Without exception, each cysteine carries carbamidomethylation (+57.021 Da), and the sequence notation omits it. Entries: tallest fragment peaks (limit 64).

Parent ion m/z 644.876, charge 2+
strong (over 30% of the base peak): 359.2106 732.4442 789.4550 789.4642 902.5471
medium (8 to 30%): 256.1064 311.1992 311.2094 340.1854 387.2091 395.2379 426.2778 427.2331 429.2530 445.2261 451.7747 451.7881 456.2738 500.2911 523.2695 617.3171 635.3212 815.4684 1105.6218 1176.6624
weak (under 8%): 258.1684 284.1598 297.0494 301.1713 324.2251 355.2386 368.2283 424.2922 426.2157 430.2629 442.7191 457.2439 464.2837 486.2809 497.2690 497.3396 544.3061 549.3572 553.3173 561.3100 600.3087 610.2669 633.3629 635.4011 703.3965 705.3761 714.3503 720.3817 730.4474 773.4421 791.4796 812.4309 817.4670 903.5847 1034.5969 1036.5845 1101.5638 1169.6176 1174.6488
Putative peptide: IAAMLGPSFLLR
Confidence: 0.90
PTMs: none; Calculated mass: 1287.7373 Da; Explained intensity: 42%; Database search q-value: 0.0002; Protein: MobA-like NTP transferase domain protein (CCNA_01211, A0A0H3C7K8); Protein's organism: Caulobacter vibrioides; Observed mass: 1287.737 Da; Residues the ladder does not order: I1-M4, P7-R12
Fragment assignments: 359.21 a4, 387.21 b4, 395.24 y7++, 451.77 y8++, 500.29 b5, 544.31 y10-NH3++, 732.44 y6, 789.46 y7, 902.55 y8

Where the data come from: Material from Caulobacter vibrioides NA1000 was analysed. Sample details: strain: NA1000; material: whole cells. The peptides come from proteins digested with trypsin. The experiment used timsTOF Pro as its mass spectrometer.